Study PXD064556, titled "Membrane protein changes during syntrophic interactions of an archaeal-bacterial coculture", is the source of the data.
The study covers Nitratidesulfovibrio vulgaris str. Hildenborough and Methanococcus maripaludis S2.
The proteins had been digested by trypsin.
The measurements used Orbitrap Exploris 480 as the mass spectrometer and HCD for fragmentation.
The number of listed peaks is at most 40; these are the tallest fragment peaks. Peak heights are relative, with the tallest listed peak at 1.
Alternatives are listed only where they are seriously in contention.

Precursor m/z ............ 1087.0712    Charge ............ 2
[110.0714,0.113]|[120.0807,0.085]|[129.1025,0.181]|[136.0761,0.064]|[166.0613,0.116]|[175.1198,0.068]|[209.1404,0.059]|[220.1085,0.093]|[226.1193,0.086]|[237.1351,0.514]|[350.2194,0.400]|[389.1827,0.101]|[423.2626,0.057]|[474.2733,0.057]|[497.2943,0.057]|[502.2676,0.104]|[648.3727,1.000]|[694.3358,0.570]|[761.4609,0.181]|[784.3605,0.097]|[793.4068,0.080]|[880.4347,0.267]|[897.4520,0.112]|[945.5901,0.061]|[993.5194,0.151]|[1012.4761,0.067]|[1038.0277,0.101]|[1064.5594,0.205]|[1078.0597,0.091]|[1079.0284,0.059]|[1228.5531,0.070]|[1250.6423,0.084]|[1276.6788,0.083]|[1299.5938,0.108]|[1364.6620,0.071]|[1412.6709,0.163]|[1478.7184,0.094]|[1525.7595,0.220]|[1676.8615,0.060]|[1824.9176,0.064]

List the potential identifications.
VHLFGDDIDTDAIIPGAYLK
Confidence: confident, 99%
Other contenders: nothing close

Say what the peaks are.
648.3727,y6
237.1351,b2
350.2194,b3
1525.7595,b14
129.1025,y1-H2O
761.4609,y7
1412.6709,b13
110.0714,imm. H
897.4520,b8
1299.5938,b12
502.2676,int(PGAYL)
389.1827,int(PGAY)
784.3605,b7
1078.0597,precursor-H2O(2+)
226.1193,int(PGA)
120.0807,imm. F
1276.6788,y12
1228.5531,b11
1012.4761,b9
136.0761,imm. Y
945.5901,y9
1676.8615,y16
209.1404,a2
423.2626,y3
497.2943,b4
Apparently also in the isolation window: VAFGSAYNNWAISVPYMQR (2+), giving y1 175.1198, y5 694.3358, y6 793.4068, y7 880.4347, y8 993.5194, y9 1064.5594, y10 1250.6423, y12 1478.7184